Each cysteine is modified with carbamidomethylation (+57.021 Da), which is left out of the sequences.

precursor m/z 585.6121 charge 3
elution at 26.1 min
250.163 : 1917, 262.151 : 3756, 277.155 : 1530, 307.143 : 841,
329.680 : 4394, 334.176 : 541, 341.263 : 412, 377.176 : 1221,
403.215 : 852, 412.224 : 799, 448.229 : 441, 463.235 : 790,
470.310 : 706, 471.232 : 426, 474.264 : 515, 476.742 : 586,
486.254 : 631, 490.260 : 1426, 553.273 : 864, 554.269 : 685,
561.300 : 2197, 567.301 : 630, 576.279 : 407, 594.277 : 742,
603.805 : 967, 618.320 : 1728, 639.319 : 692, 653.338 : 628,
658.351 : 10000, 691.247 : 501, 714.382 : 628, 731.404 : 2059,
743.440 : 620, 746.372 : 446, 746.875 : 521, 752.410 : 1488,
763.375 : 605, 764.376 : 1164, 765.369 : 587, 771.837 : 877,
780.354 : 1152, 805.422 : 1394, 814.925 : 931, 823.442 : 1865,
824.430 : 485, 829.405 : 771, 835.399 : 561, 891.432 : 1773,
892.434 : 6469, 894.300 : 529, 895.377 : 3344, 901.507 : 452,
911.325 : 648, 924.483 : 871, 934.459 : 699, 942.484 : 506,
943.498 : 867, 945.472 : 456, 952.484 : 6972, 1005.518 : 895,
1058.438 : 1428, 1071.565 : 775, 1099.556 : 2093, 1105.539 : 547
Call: NTDGSTDYGILQIN(+0.98)SR
Confidence: 90%
Molecular formula: C72H115N21O30
Calculated mass: 1753.8119 Da
Error: +1.5 ppm
Intensity explained: 15%
Cleavages seen: 8 of 15
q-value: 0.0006
Protein: Lysozyme C (LYZ, P00698)
Species: Gallus gallus
Residues whose order the peaks leave open: N1-D7, S15-R16
Ion assignments:
- y2, 262.151
- y3, 377.176
- y4, 490.260
- y5, 618.320
- b7, 691.247
- y6-NH3, 714.382
- y6, 731.404
- b9-NH3, 894.300
- y8, 901.507
- b9, 911.325

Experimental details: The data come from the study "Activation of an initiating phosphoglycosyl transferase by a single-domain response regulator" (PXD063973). In terms of species, the sample is from Myxococcus xanthus DK 1622. Conditions of this sample: strain: DK1622 background; material: cells. The sample was digested using trypsin. How were the spectra acquired? On Orbitrap Exploris 480, using HCD.